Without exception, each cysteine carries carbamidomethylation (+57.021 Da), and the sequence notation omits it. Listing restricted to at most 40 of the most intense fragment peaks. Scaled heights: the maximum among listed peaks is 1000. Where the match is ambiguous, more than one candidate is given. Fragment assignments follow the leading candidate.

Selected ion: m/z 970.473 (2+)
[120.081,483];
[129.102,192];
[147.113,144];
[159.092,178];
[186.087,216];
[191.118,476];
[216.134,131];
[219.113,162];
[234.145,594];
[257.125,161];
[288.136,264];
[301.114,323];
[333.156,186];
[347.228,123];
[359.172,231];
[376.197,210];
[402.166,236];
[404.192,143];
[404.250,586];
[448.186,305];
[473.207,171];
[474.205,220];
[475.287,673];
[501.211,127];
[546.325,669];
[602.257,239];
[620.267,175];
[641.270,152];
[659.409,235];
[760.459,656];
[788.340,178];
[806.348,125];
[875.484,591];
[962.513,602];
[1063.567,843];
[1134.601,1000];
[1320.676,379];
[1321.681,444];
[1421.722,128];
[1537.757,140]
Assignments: {"y1": 147.113, "y2": 234.145, "y3": 347.228, "y4": 404.250, "y5": 475.287, "y6": 546.325, "y7": 659.409, "y8": 760.459, "y9": 875.484, "y10": 962.513, "y11": 1063.567, "y12": 1134.601, "y13": 1320.676, "y14": 1421.722, "b2": 219.113, "b4": 333.156, "b5": 404.192, "b7": 620.267, "b8": 806.348, "y1-H2O": 129.102, "y2-H2O": 216.134, "b6-H2O": 501.211, "b7-H2O": 602.257, "b8-H2O": 788.340, "a2": 191.118, "a5": 376.197, "internal GGA": 186.087, "internal TW": 288.136, "internal GGAD": 301.114, "internal TWA": 359.172, "imm(F)": 120.081, "imm(W)": 159.092, "y13 13C": 1321.681}
What it could be:
#1 AFGGADTWATSN(+0.98)TIAAGISK, 0.99
PTMs: deamidation on N12
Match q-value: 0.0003
Taxon: Clostridioides difficile
Observed mass: 1938.931 Da
Order not fixed by the main ion series: A1-F2

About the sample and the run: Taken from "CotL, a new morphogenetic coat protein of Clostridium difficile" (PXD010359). Sample species: Clostridioides difficile 630. Sample conditions: strain: 630; material: spores; extract: total spore proteins, urea 8 M. Digestion protease: trypsin. For these measurements the instrument was Q Exactive HF and fragmentation was done by HCD.